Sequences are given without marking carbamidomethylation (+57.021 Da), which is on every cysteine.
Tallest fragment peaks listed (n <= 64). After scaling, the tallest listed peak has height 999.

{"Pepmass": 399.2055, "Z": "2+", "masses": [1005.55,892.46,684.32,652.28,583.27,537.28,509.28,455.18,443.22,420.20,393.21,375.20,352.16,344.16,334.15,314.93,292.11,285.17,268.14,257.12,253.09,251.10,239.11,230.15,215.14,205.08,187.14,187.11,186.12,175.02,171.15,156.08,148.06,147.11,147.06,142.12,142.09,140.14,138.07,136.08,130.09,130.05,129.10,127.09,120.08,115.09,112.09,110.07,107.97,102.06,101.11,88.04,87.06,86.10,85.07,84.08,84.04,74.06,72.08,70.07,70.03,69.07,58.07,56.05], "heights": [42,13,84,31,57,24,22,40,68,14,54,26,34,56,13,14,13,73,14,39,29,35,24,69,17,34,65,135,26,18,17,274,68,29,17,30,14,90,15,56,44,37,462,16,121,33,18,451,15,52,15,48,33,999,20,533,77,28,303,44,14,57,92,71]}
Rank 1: ITKYSGE
Match confidence: highly likely
PTMs: none
Elemental formula: C35H56N8O13
Error: -0.3 ppm
Bond coverage: 6 of 6
Precursor neutral mass: 796.396 Da
Peak labels: 74.06: Imm-T, 84.04: Imm-E-18, 84.08: Imm-K-17, 86.10: Imm-L/I, 101.11: Imm-K, 102.06: Imm-E, 130.05: y1-18, 136.08: Imm-Y, 148.06: y1, 187.14: a2, 205.08: y2, 215.14: b2, 292.11: y3, 334.15: y6-17^2, 375.20: TKY-18 internal, 393.21: TKY internal, 455.18: y4, 583.27: y5, 684.32: y6

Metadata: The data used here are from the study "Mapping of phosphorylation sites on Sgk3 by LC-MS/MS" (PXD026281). Sample source (organism): Homo sapiens. Recorded for this sample: strain: HEK 293T cells (expression host); material: purified recombinant Sgk3 protein; extract: GluC digest. Cleavage enzyme: Glu-C. The experiment used Q Exactive as its mass spectrometer. Note that fragments of known charge are reported as if singly charged.